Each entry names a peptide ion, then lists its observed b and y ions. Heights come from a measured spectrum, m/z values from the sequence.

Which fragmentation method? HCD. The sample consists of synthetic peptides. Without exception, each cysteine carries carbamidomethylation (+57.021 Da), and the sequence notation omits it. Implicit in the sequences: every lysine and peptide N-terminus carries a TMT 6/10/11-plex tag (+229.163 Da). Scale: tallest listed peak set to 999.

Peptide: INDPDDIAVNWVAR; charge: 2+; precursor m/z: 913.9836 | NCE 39
- 175.119|260 y1
- 246.156|70 y2
- 343.254|240 b1
- 345.224|60 y3
- 457.297|160 b2
- 531.304|50 y4
- 572.324|999 b3
- 628.325|40 y11(2+)
- 645.347|70 y5
- 744.415|40 y6
- 784.404|100 b5
- 815.452|70 y7
- 899.431|340 b6
- 928.536|460 y8
- 1012.515|80 b7
- 1043.563|260 y9
- 1083.552|130 b8
- 1182.620|50 b9
- 1255.643|969 y11
- 1296.663|90 b10
- 1484.713|110 y13

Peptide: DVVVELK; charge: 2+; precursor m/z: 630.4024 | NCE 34
- 345.197|989 b1
- 376.276|679 y1
- 444.266|959 b2
- 489.360|649 y2
- 543.334|999 b3
- 618.402|619 y3
- 642.402|689 b4
- 717.471|949 y4
- 771.445|849 b5
- 816.539|669 y5
- 884.529|340 b6
- 915.608|420 y6

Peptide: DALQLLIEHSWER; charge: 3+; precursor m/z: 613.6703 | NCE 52
- 175.119|280 y1
- 304.162|50 y2
- 345.197|430 b1
- 357.670|20 y5(2+)
- 416.234|999 b2
- 490.241|50 y3
- 529.318|689 b3
- 577.273|110 y4
- 657.377|559 b4
- 714.332|70 y5
- 770.461|90 b5
- 843.374|30 y6
- 883.545|20 b6
- 956.458|20 y7

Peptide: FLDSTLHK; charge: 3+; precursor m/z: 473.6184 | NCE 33
- 257.171|999 y2(2+)
- 313.713|180 y3(2+)
- 364.237|40 y4(2+)
- 376.276|729 y1
- 407.753|210 y5(2+)
- 465.266|10 y6(2+)
- 490.323|90 b2
- 513.335|779 y2
- 521.808|30 y7(2+)
- 522.290|50 b7(2+)
- 605.350|410 b3
- 626.419|100 y3
- 692.382|200 b4
- 727.466|10 y4
- 793.429|390 b5
- 906.513|160 b6

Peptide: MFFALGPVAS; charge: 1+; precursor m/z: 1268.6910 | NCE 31
- 361.211|370 b1
- 373.208|80 y4
- 430.230|30 y5
- 508.279|460 b2
- 543.314|20 y6
- 655.348|629 b3
- 726.385|999 b4
- 839.469|490 b5
- 896.490|360 b6
- 1092.611|40 b8

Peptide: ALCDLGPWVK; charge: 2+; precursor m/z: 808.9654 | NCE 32
- 301.207|390 b1
- 376.276|689 y1
- 414.291|290 b2
- 475.344|240 y2
- 574.322|120 b3
- 661.423|40 y3
- 689.349|999 b4
- 758.476|390 y4
- 802.433|370 b5
- 815.498|509 y5
- 859.455|410 b6
- 928.582|509 y6
- 956.507|30 b7
- 1043.609|120 y7
- 1142.587|180 b8
- 1203.639|180 y8
- 1241.655|200 b9
- 1316.723|150 y9

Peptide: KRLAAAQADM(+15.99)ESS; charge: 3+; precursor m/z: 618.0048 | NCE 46
- 106.050|210 y1
- 193.082|220 y2
- 294.218|20 b1(2+)
- 372.268|100 b2(2+)
- 428.810|40 b3(2+)
- 464.329|120 b4(2+)
- 499.847|240 b5(2+)
- 535.366|490 b6(2+)
- 587.428|30 b1
- 599.395|649 b7(2+)
- 634.914|210 b8(2+)
- 692.427|999 b9(2+)
- 1069.725|30 b6

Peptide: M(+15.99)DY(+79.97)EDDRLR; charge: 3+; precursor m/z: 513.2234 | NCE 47
- 175.119|579 y1
- 222.656|529 y3(2+)
- 280.169|999 y4(2+)
- 288.203|350 y2
- 337.683|120 y5(2+)
- 377.206|20 b1
- 402.204|40 y6(2+)
- 444.304|50 y3
- 492.233|80 b2
- 523.719|80 y7(2+)
- 559.331|20 y4
- 581.232|70 y8(2+)

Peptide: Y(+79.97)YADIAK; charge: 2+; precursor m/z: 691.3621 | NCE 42
- 376.276|500 y1
- 447.313|430 y2
- 473.200|549 b1
- 560.397|440 y3
- 636.263|190 b2
- 675.424|160 y4
- 707.300|140 b3
- 746.461|130 y5
- 822.327|999 b4
- 909.524|150 y6
- 935.411|170 b5
- 1006.448|100 b6

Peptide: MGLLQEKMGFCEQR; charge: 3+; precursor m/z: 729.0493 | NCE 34
- 175.119|480 y1
- 303.178|999 y2
- 361.211|270 b1
- 418.232|150 b2
- 432.220|40 y3
- 531.316|310 b3
- 592.251|80 y4
- 629.883|450 b7(2+)
- 642.823|300 y8(2+)
- 644.400|220 b4
- 695.404|270 b8(2+)
- 707.344|110 y9(2+)
- 723.914|250 b9(2+)
- 739.319|40 y5
- 771.374|100 y10(2+)
- 772.459|90 b5
- 796.341|160 y6
- 827.916|120 y11(2+)
- 877.464|110 b11(2+)
- 884.458|50 y12(2+)
- 901.501|110 b6
- 912.969|200 y13(2+)
- 927.381|100 y7
- 941.985|340 b12(2+)
- 1006.014|170 b13(2+)